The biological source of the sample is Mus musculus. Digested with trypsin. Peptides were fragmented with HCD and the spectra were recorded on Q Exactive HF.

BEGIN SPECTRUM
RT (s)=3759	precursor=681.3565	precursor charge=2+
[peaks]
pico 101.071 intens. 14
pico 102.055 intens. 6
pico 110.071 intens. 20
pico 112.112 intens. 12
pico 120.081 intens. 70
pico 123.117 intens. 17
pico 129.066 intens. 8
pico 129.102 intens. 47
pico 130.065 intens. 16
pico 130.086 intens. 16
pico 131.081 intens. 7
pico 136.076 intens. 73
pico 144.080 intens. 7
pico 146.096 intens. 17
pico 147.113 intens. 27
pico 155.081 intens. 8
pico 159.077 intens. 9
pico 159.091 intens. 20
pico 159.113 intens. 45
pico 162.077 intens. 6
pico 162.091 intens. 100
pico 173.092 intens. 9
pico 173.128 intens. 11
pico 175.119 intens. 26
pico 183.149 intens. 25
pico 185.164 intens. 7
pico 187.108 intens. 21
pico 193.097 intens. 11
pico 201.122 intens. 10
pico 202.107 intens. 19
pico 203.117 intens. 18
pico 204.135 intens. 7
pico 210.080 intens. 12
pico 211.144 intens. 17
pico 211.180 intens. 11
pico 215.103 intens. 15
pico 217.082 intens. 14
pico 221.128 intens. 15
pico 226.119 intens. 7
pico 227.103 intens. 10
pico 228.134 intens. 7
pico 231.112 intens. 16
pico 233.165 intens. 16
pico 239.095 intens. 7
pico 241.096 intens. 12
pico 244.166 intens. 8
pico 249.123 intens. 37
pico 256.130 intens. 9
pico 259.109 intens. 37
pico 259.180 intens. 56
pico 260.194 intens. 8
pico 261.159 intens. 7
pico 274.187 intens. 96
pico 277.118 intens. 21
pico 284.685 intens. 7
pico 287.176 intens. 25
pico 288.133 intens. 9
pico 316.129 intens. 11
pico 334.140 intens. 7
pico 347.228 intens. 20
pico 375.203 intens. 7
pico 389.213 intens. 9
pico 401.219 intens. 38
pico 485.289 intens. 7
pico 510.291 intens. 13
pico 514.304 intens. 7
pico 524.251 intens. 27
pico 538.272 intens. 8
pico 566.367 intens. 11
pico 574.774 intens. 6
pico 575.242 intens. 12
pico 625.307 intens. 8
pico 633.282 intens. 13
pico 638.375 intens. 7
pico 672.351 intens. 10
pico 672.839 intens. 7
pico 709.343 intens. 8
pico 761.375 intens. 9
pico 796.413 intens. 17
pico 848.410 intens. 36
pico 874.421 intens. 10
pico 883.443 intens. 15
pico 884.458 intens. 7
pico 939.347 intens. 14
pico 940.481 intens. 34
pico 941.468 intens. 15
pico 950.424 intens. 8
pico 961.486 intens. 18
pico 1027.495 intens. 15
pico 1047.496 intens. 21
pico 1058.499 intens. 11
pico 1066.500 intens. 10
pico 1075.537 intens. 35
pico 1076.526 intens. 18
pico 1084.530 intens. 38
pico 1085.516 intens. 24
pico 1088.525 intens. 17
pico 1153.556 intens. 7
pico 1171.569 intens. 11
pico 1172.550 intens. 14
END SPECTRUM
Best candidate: (+26.02)-LFNLSKEDDVR [0.80]
Peak identities:
175.119  y1
274.187  y2
389.213  y3
633.282  y5
761.375  y6
848.410  y7
961.486  y8
1075.537  y9
538.272  y9++
287.176  b2
401.219  b3
514.304  b4
1088.525  b9
1058.499  y9-NH3
112.112  a1
259.180  a2
672.351  prec-H2O++
672.839  prec-NH3++
375.203  internal FNL
102.055  imm(E)
120.081  imm(F)